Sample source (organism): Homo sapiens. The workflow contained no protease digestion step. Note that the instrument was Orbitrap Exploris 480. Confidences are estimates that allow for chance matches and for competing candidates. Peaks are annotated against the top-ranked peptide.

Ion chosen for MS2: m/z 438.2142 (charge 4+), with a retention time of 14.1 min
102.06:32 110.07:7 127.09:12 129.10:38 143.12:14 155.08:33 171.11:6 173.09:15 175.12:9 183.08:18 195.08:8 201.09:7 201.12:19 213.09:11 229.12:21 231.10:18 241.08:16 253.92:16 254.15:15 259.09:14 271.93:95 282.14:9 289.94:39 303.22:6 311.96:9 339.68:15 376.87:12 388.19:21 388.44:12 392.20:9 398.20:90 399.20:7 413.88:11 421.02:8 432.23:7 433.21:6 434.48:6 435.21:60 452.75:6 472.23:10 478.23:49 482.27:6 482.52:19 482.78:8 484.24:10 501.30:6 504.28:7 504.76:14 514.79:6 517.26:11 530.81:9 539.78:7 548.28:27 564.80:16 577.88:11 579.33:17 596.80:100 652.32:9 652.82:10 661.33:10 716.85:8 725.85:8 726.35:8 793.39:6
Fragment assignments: 596.80 y10 2+; 398.20 y10 3+; 102.06 a1; 548.28 y9 2+; 388.19 y6-H2O 2+; 183.08 b2-H2O; 564.80 y10-CH4SO 2+; 339.68 y5 2+; 173.09 a2; 504.76 y8 2+; 517.26 y13 3+; 661.33 y11 2+; 484.24 y12 3+; 652.82 y11-H2O 2+ 13C; 175.12 y1; 282.14 b3-H2O; 652.32 y11-H2O 2+; 726.35 y12 2+ 13C; 725.85 y12 2+; 716.85 y12-H2O 2+; 201.09 b2; 793.39 y6; 303.22 y2
Match: EAVEEPSSKDVM[+15.9949]EKR
Confidence in the match: very high
Mods: oxidation on M12
Formula: C71H120N20O29S
Monoisotopic mass: 1748.8251 Da
Intensity explained: 40%
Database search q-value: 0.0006
From protein: Chromogranin-A (CHGA, P10645)
Protein positions: 119-133
Species: Homo sapiens
Precursor neutral mass: 1748.828 Da